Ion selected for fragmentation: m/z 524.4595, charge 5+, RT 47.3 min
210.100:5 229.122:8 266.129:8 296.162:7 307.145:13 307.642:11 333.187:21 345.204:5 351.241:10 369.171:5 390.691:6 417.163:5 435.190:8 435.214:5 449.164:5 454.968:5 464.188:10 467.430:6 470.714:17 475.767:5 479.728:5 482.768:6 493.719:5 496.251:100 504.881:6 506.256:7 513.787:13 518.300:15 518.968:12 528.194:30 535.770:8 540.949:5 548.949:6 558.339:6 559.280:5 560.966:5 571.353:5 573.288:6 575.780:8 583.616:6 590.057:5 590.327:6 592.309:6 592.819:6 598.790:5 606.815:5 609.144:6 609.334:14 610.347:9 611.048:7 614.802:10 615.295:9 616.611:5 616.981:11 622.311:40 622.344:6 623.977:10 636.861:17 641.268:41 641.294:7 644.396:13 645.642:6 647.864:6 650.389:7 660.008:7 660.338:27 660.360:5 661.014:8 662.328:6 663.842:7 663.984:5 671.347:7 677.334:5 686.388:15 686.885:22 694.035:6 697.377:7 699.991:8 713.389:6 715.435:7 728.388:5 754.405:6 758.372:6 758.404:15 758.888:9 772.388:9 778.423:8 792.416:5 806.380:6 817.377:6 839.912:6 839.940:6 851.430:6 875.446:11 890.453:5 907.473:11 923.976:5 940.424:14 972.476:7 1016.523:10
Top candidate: DM[+15.9949]HQILDAYENKKPFYLYTGR
Match confidence: 0.99
Modified residues: oxidation on M2
Molecular formula: C119H176N30O35S
Calculated monoisotopic mass: 2617.2635 Da
Precursor mass error: -0.9 ppm
Matched intensity: 40%
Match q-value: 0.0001
Measured neutral mass: 2617.261 Da
Order taken from the database: D1-Q4, E10-N11, P14-F15, T19-R21
Fragment matches:
296.162: y5-H2O++
333.187: y3
369.171: b6-NH3++
435.190: b7++
464.188: b4-CH4SO
470.714: b8++
496.251: y4
528.194: b4
592.309: y5-NH3
609.334: y5
622.311: y15+++
636.861: y10++
641.268: b5
660.008: y16+++
758.404: y12++
772.388: y6
839.940: y13++
875.446: y14++
923.976: y15-H2O++
940.424: b8
1016.523: y8

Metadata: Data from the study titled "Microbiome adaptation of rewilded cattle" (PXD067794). Species of origin: Bos taurus. Recorded for this sample: material: feces; setting: rewilded free-ranging herd, forest and coastal foraging; extract: microbial cell protein, in-gel tryptic digest. Digestion was done with trypsin. Measured on timsTOF Pro.